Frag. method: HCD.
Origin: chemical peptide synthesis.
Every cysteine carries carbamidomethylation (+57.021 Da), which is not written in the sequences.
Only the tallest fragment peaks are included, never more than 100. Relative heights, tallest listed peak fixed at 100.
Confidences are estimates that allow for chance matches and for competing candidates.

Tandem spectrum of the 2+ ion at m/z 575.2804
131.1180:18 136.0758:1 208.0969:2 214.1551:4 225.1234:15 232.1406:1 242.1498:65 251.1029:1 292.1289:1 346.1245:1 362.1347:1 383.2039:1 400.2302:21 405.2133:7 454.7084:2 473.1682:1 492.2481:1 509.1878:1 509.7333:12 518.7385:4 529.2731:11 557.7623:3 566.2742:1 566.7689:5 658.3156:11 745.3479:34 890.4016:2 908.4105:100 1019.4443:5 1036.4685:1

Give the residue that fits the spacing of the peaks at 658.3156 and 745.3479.
A gap of 87.0323 fits serine (S), residue mass 87.0320.

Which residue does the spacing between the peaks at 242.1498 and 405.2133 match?
Gap 163.0635: tyrosine (Y), residue mass 163.0633.

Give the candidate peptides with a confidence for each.
LQYSEEPAGR
P(correct): 99%

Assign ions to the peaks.
y8 = 908.4105, b2 = 242.1498, y7 = 745.3479, y4 = 400.2302, b2-NH3 = 225.1234, y9-H2O++ = 509.7333, y5 = 529.2731, y6 = 658.3156, b3 = 405.2133, y9-NH3 = 1019.4443, p-NH3++ = 566.7689, y9++ = 518.7385, a2 = 214.1551, y8++ = 454.7084, y8-H2O = 890.4016, p-H2O++ = 566.2742, imm Y = 136.0758, y9 = 1036.4685, internal YS = 251.1029, y2 = 232.1406, internal QY = 292.1289, b4 = 492.2481, internal SEE = 346.1245, internal YSEE = 509.1878, y4-NH3 = 383.2039